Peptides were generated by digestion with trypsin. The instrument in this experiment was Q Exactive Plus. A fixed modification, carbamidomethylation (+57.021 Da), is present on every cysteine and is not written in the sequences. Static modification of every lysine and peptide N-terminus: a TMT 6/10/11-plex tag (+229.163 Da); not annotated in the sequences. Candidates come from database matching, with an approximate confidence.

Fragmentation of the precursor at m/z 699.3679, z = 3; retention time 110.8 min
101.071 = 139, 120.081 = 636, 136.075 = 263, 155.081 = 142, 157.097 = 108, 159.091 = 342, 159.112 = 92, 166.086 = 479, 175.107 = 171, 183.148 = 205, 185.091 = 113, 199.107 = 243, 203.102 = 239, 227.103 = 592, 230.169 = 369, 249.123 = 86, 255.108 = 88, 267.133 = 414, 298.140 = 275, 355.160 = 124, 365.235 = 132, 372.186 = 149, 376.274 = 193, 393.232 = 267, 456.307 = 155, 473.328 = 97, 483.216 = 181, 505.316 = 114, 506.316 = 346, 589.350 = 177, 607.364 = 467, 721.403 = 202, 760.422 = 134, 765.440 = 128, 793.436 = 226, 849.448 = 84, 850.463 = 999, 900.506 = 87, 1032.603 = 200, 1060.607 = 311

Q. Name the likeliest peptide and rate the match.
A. YLTWGPLPEAGQSVTTF - almost certain

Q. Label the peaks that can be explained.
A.
y1: 166.09
y2: 267.13
b1: 393.23
b2: 506.32
b3: 607.36
b4: 793.44
b5: 850.46
b7: 1060.61
y2-H2O: 249.12
b3-H2O: 589.35
a1: 365.24
a7: 1032.60
internal GP: 155.08
internal TT-CO: 175.11
internal TT-H2O: 185.09
internal PE-CO: 199.11
internal TT: 203.10
internal PE: 227.10
internal PEA: 298.14
internal PEAG: 355.16
internal GQSV: 372.19
internal PEAGQ: 483.22
imm. Q: 101.07
imm. F: 120.08
imm. Y: 136.08
imm. W: 159.09
tag ion: 230.17

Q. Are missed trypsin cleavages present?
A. None were missed.

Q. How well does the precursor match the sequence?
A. Theory gives m/z 699.3682; the error is then -0.5 ppm.